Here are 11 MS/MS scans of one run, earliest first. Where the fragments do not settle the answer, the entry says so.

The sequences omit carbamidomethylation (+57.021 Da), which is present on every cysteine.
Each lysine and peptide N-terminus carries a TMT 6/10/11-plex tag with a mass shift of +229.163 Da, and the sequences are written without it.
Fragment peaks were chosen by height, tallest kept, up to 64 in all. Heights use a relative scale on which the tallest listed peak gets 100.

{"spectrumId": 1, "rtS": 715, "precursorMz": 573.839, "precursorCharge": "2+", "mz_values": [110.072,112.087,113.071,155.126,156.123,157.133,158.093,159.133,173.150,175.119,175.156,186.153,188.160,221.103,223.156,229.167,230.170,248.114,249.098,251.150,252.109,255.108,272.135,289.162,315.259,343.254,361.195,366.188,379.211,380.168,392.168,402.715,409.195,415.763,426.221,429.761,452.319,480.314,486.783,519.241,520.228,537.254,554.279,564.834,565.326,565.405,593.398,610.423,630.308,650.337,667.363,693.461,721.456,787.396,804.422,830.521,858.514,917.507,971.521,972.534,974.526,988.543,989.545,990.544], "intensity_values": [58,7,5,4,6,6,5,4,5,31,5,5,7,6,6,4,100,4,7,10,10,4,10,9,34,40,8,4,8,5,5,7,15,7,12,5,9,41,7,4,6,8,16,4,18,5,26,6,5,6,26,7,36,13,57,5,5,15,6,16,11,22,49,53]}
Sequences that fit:
  IHLQHNR, 0.99
PTMs: only the fixed ones
Molecular formula: C47[13C]4H84N17[15N]O12
Share of listed intensity explained: 69%
Bonds covered: 6 of 6
Taxon: Homo sapiens
Labelled peaks:
230.170 → tag ion
110.072 → imm. H
804.422 → y6
480.314 → b2
343.254 → b1
721.456 → b4
315.259 → a1
175.119 → y1
593.398 → b3
667.363 → y5
565.326 → p-NH3++
554.279 → y4
409.195 → y3-NH3
787.396 → y6-NH3
426.221 → y3
252.109 → internal HN
251.150 → internal HL
272.135 → y2-NH3
452.319 → a2
289.162 → y2
379.211 → internal HLQ
537.254 → y4-NH3
402.715 → y6++
112.087 → imm. R-NH3
693.461 → a4
486.783 → b6++
650.337 → y5-NH3
223.156 → internal HL-CO
158.093 → y1-NH3
565.405 → a3
858.514 → b5
429.761 → b5++
380.168 → internal QHN
830.521 → a5
564.834 → p-H2O++

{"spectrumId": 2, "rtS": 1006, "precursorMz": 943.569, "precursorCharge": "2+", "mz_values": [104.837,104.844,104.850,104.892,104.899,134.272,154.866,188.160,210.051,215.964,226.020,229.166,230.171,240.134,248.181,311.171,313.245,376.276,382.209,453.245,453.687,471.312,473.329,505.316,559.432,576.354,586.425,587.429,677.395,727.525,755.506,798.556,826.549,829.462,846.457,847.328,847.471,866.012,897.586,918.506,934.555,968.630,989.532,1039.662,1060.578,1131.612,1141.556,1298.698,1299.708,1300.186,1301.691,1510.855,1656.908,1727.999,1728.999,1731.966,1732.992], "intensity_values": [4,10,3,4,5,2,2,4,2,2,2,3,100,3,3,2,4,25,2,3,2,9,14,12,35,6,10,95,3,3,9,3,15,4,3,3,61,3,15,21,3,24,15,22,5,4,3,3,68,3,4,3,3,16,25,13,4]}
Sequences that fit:
  KPAAAAAP(ox)GTAEK, 0.75
Labelled peaks:
230.171 → tag ion
587.429 → b1
1299.708 → y12
847.471 → y6
559.432 → a1
376.276 → y1
968.630 → b6
1039.662 → b7
918.506 → y7
897.586 → b5
826.549 → b4
989.532 → y8
505.316 → y2
755.506 → b3
576.354 → y3
1060.578 → y9
1131.612 → y10
829.462 → y6-H2O
798.556 → a4
934.555 → p-H2O++
727.525 → a3
240.134 → internal PAA
453.245 → internal PAAAAA
677.395 → y4
1510.855 → b12
311.171 → internal PAAA
382.209 → internal PAAAA

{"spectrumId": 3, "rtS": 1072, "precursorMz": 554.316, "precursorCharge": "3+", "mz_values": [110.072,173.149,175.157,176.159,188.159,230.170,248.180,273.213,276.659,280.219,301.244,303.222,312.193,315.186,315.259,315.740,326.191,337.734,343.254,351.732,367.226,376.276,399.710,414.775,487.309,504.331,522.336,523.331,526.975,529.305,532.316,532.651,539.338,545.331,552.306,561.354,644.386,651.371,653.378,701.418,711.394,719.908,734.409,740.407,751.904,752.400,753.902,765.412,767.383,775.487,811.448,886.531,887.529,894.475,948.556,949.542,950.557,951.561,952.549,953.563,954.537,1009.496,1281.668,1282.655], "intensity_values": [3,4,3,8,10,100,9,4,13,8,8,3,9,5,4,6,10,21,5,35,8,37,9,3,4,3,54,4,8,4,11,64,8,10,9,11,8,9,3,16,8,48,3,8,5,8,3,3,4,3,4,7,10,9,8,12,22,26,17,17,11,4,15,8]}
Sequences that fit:
  KDM(ox)ASNYK with an M+1 precursor, 0.90
PTMs: oxidation on M3
Molecular formula: C64[13C]12H125N14[15N]3O21S
Share of listed intensity explained: 33%
Bonds covered: 6 of 7
Taxon: Homo sapiens
Labelled peaks:
230.170 → tag ion
532.651 → p-CH4SO+++
376.276 → y1
351.732 → b2++
552.306 → b6-H2O++
740.407 → y4
539.338 → y2
811.448 → y5
653.378 → y3

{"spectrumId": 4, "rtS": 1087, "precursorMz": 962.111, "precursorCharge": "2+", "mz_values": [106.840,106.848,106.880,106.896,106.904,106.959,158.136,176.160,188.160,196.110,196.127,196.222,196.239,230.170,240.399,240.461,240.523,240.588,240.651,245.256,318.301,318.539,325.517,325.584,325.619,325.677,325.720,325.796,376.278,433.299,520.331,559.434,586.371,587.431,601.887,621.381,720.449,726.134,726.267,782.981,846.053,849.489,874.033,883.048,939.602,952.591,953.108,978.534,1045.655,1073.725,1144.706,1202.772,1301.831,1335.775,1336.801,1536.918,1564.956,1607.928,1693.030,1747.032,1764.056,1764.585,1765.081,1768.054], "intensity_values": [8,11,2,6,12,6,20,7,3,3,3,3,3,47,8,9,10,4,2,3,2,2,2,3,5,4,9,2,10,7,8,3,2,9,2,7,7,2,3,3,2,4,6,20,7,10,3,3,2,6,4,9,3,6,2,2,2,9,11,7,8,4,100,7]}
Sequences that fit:
  KKEEVTSGK with an M+1 precursor, 0.99
PTMs: only the fixed ones
Molecular formula: C74[13C]16H156N16[15N]4O24
Share of listed intensity explained: 29%
Bonds covered: 8 of 8
Taxon: Homo sapiens
Labelled peaks:
230.170 → tag ion
952.591 → p-H2O++
376.278 → y1
1202.772 → b4
587.431 → b1
520.331 → y3
433.299 → y2
720.449 → y5
621.381 → y4
1073.725 → b3
1335.775 → y8
849.489 → y6
1301.831 → b5
953.108 → p-NH3++
978.534 → y7
559.434 → a1
601.887 → b4++

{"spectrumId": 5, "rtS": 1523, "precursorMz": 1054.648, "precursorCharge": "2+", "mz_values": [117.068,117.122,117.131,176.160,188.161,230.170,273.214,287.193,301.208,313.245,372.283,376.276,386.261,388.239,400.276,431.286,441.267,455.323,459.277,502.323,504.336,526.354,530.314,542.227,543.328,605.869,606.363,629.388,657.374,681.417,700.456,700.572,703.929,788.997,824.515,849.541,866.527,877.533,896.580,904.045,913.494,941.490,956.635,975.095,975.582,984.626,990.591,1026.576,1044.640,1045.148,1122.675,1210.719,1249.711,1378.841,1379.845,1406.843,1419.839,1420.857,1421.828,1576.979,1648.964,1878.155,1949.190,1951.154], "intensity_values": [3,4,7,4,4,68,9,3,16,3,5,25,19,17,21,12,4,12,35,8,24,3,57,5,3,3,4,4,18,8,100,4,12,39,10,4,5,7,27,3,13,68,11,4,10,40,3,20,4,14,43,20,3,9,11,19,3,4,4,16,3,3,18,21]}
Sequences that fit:
  ASAAPKPEPVPVQK with an M+2 precursor, 0.99
PTMs: only the fixed ones
Molecular formula: C88[13C]12H167N20[15N]3O25
Share of listed intensity explained: 68%
Bonds covered: 9 of 13
Taxon: Homo sapiens
Labelled peaks:
700.456 → y4
230.170 → tag ion
530.314 → b4
1122.675 → y8
984.626 → b6
788.997 → y10++
459.277 → b3
896.580 → y6
376.276 → y1
504.336 → y2
1210.719 → b8
1406.843 → b10
388.239 → b2
1576.979 → y10
301.208 → b1
1045.148 → p-H2O++ M+1
703.929 → b10++
431.286 → a3
1379.845 → a10 M+1
956.635 → a6
824.515 → y11++
1378.841 → a10
273.214 → a1
502.323 → a4
681.417 → internal PKPE
877.533 → internal PKPEPV
1044.640 → p-H2O++
441.267 → b3-H2O
605.869 → b8++
526.354 → internal APK

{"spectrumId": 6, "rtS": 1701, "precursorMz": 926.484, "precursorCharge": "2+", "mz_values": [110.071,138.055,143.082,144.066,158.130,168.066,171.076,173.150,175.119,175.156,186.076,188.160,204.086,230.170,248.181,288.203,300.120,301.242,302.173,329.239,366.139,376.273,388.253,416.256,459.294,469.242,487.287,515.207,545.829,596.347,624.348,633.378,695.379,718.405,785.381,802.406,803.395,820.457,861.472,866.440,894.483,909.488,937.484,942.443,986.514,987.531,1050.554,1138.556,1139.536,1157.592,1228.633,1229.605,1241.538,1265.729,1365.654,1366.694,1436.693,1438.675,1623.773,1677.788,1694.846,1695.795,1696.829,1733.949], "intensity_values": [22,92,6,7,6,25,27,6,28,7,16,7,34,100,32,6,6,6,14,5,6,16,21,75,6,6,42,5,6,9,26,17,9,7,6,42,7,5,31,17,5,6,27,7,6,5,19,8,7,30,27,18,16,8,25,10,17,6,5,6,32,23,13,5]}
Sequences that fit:
  WAHAGNAIPSSDQIR, 0.99
PTMs: only the fixed ones
Molecular formula: C78[13C]4H127N24[15N]O24
Share of listed intensity explained: 48%
Bonds covered: 10 of 14
Taxon: Homo sapiens
Labelled peaks:
230.170 → tag ion
416.256 → b1
802.406 → y7
487.287 → b2
1157.592 → y11
175.119 → y1
937.484 → b7
1228.633 → y12
624.348 → b3
110.071 → imm. H
388.253 → a1
1050.554 → b8
1436.693 → b12
866.440 → b6
695.379 → b4
596.347 → a3
986.514 → y9
909.488 → a7
459.294 → a2
469.242 → b7++
288.203 → y2
785.381 → y7-NH3
515.207 → internal PSSDQ

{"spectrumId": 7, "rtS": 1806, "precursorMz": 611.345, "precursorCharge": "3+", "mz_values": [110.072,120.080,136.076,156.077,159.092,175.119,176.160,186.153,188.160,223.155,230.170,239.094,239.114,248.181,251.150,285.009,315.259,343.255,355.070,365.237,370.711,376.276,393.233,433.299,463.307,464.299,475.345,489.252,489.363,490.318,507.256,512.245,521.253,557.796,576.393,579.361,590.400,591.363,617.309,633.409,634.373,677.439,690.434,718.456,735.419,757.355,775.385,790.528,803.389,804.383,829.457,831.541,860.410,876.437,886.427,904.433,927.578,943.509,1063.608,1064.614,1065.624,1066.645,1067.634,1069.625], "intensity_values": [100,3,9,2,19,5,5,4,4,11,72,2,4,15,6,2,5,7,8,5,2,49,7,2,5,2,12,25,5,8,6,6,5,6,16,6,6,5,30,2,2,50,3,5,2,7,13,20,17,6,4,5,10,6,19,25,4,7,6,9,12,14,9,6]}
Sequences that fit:
  GSDQWTHITTVK with an M+1 precursor, 0.99
PTMs: only the fixed ones
Molecular formula: C76[13C]8H133N19[15N]2O24
Share of listed intensity explained: 66%
Bonds covered: 9 of 11
Taxon: Homo sapiens
Labelled peaks:
110.072 → imm. H
230.170 → tag ion
677.439 → y4
376.276 → y1
617.309 → b4
904.433 → b6
489.252 → b3
790.528 → y5
886.427 → b6-H2O
159.092 → imm. W
803.389 → b5
576.393 → y3
475.345 → y2
223.155 → internal HI-CO
876.437 → a6
251.150 → internal HI
512.245 → b7-H2O++
521.253 → b7++
927.578 → y6
239.114 → internal TH
464.299 → y6++

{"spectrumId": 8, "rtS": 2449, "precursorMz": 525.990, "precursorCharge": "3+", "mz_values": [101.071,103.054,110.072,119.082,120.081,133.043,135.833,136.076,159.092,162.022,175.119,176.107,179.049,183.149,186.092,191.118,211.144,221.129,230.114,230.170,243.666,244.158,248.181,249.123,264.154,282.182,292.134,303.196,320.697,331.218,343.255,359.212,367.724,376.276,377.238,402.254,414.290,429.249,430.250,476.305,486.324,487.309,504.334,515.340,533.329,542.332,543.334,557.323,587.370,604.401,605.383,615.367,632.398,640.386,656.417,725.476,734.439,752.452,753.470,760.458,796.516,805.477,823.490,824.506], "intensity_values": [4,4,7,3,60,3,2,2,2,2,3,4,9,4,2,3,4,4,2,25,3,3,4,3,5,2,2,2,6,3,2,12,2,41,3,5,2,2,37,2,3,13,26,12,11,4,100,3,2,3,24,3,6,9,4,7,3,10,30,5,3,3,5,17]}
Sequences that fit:
  EALPLAFTQK, 0.99
PTMs: only the fixed ones
Molecular formula: C68[13C]8H124N14[15N]2O19
Share of listed intensity explained: 81%
Bonds covered: 9 of 9
Labelled peaks:
543.334 → b3
120.081 → imm. F
376.276 → y1
430.250 → b2
753.470 → b5
504.334 → y2
230.170 → tag ion
605.383 → y3
824.506 → b6
487.309 → y2-NH3
359.212 → b1
515.340 → a3
752.452 → y4
640.386 → b4
725.476 → a5
402.254 → a2
823.490 → y5
183.149 → internal LP-CO
101.071 → imm. Q
211.144 → internal LP
221.129 → internal FT-CO
486.324 → y2-H2O
244.158 → y2-NH3++
805.477 → y5-H2O
734.439 → y4-H2O
331.218 → a1
796.516 → a6
249.123 → internal FT
282.182 → internal ALP
230.114 → internal TQ
587.370 → y3-H2O
367.724 → y4-H2O++
429.249 → internal PLAF
303.196 → y3++

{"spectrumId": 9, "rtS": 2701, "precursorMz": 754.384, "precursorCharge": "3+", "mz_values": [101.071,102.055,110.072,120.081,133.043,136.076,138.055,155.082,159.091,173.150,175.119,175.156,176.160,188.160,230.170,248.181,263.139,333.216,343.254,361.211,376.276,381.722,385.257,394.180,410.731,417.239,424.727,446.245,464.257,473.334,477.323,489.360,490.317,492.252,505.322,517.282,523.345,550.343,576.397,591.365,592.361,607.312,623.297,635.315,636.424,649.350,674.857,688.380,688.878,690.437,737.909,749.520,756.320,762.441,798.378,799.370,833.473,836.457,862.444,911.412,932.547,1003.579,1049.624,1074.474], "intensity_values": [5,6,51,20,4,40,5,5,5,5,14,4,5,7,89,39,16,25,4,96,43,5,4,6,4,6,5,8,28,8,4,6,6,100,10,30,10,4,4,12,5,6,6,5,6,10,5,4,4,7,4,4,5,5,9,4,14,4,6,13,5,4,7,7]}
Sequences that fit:
  MFDSSNYHGQDLLFK with an M+1 precursor, 0.85
PTMs: only the fixed ones
Molecular formula: C97[13C]8H156N22[15N]2O29S
Share of listed intensity explained: 47%
Bonds covered: 9 of 14
Taxon: Homo sapiens
Labelled peaks:
361.211 → b1
230.170 → tag ion
110.072 → imm. H
376.276 → y1
136.076 → imm. Y
333.216 → a1
120.081 → imm. F
911.412 → b6
523.345 → y2
1074.474 → b7
1049.624 → y7
623.297 → b3
636.424 → y3
101.071 → imm. Q
756.320 → b11++
749.520 → y4

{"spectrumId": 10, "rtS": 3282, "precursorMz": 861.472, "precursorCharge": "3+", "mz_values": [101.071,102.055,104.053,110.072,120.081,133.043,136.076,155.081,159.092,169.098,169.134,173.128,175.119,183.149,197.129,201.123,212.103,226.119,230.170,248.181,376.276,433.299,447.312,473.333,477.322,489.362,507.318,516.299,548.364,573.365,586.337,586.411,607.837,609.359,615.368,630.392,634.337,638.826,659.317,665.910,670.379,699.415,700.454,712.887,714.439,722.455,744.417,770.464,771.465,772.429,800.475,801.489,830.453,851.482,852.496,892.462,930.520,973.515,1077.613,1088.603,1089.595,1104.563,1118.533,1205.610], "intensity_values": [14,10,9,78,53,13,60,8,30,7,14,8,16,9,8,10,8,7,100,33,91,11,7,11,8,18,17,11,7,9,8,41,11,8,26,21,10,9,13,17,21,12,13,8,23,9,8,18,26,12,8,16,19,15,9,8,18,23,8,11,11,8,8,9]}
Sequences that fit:
  GTQVVGSDMTVTVEFTNPLK with an M+1 precursor, 0.99
PTMs: only the fixed ones
Molecular formula: C108[13C]8H191N25[15N]2O36S
Share of listed intensity explained: 43%
Bonds covered: 13 of 19
Taxon: Homo sapiens
Labelled peaks:
230.170 → tag ion
376.276 → y1
120.081 → imm. F
586.411 → y3
771.465 → b6
615.368 → b4
973.515 → b8
714.439 → b5
489.362 → y2
801.489 → y5
101.071 → imm. Q
700.454 → y4
516.299 → b3
102.055 → imm. E
104.053 → imm. M
1205.610 → b10
1104.563 → b9
1077.613 → y7

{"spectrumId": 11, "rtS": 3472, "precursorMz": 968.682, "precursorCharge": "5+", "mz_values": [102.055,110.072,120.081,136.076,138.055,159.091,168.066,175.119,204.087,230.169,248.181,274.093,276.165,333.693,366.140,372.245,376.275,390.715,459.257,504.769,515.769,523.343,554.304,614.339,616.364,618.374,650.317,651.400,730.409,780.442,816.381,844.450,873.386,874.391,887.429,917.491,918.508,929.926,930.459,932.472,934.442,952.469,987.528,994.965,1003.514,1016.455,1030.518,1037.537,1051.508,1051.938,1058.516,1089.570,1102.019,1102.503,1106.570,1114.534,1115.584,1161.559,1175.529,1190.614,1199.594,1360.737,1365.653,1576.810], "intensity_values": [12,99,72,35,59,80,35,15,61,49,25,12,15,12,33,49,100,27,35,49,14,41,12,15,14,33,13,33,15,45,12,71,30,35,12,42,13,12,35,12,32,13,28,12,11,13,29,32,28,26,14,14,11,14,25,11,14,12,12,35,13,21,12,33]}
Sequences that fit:
  AAPFNNWMEGAM(ox)EDLQDTFIVHTIEEIQGLTTAHEQFK with an M+3 precursor, 0.70
  AAPFNNWM(ox)EGAMEDLQDTFIVHTIEEIQGLTTAHEQFK with an M+3 precursor, 0.10
  AAPFNNWMEGAM(ox)EDLQDTFIVHTIEEIQ(deam)GLTTAHEQFK with an M+2 precursor, 0.05
Taxon: Homo sapiens
Labelled peaks, taking the likeliest candidate:
376.275 → y1
110.072 → imm. H
159.091 → imm. W
120.081 → imm. F
844.450 → b6
372.245 → b2
230.169 → tag ion
780.442 → y4
917.491 → y5
523.343 → y2
1190.614 → y8
459.257 → y5++
651.400 → y3
1037.537 → y16++
1030.518 → b7
1360.737 → y10
730.409 → b5
1089.570 → y7
616.364 → b4
102.055 → imm. E
1161.559 → b8

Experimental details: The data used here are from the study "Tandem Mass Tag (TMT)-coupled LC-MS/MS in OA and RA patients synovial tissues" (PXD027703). The material is from Homo sapiens. Conditions of this sample: run type: fraction series; material: synovial tissue; mixed groups: rheumatoid arthritis pools and osteoarthritis pools; extract: high pH reversed-phase peptide fraction. Cleaved with trypsin. Recorded with HCD fragmentation (instrument: Q Exactive).